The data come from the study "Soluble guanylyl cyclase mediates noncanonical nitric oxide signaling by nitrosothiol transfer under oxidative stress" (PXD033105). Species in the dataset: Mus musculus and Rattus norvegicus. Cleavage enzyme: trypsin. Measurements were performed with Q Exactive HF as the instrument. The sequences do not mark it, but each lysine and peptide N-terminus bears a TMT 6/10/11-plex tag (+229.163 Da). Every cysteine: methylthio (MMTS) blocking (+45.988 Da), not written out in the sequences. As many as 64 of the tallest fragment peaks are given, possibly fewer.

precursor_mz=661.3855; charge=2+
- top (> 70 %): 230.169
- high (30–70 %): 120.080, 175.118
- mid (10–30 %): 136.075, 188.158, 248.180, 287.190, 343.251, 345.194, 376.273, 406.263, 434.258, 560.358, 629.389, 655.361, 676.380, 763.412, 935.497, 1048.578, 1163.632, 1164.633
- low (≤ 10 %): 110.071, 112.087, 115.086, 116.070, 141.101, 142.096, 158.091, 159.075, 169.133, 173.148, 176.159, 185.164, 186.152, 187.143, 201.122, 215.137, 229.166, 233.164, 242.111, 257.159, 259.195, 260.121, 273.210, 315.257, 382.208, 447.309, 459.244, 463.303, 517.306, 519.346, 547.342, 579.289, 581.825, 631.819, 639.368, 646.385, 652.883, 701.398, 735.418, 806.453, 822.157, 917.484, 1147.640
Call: GFLESATLVR [99%]
PTMs: only the fixed ones | Calculated monoisotopic mass: 1320.7604 Da | Error: -3.0 ppm | Matched intensity: 54% | Backbone bonds with an ion: 8 of 9 | Measured neutral mass: 1320.756 Da | Order not fixed by the main ion series: A6-T7
What each peak is: y1 +R = 175.118; y6 = 646.385; b1 +G = 287.190; b2 +F = 434.258; b3 +L = 547.342; b4 +E = 676.380; b5 +S = 763.412; b7 +AT = 935.497; b8 +L = 1048.578; b9 +V = 1147.640; y1-17 = 158.091; y2-17 = 257.159; b7-18 = 917.484; a1 = 259.195; a2 = 406.263; a3 = 519.346; a5 = 735.418; internal-SAT-18 = 242.111; internal-SAT = 260.121; immonium R-17 = 112.087; immonium F = 120.080; cleaved tag = 230.169